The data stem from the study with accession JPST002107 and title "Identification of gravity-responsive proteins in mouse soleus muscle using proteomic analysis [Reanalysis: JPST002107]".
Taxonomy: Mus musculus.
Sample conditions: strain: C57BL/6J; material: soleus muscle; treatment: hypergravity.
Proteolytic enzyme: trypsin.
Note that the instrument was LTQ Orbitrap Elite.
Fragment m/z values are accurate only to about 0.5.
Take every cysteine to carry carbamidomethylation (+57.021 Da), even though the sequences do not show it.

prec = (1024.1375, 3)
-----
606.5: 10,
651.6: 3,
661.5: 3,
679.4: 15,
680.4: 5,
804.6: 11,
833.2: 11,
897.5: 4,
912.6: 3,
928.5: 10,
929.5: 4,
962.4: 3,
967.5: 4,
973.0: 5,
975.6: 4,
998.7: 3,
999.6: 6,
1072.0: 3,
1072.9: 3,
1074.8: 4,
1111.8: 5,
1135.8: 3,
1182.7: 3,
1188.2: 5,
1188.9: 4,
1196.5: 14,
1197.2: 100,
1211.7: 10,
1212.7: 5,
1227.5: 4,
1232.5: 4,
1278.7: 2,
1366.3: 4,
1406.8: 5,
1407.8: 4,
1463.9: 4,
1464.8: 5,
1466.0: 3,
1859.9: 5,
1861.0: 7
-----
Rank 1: GLP[Oxidation]GPP[Oxidation]GAP[Oxidation]GPQGFQGPP[Oxidation]GEPGEP[Oxidation]GGSGPMGPR (prob. 35%)
Precursor neutral mass: 3069.391 Da
Matched peaks:
606.5: y13(2+)
679.4: b8
680.4: b8+i
804.6: y17(2+)
833.2: y18(2+)
928.5: y10
929.5: y10+i
998.7: b22-H2O(2+)
1072.0: b23(2+)
1111.8: y23(2+)
1196.5: y25(2+)
1211.7: y13
1212.7: y13+i
1278.7: b14
1406.8: b15
1407.8: b15+i
1463.9: b16
1859.9: b20
1861.0: b20+i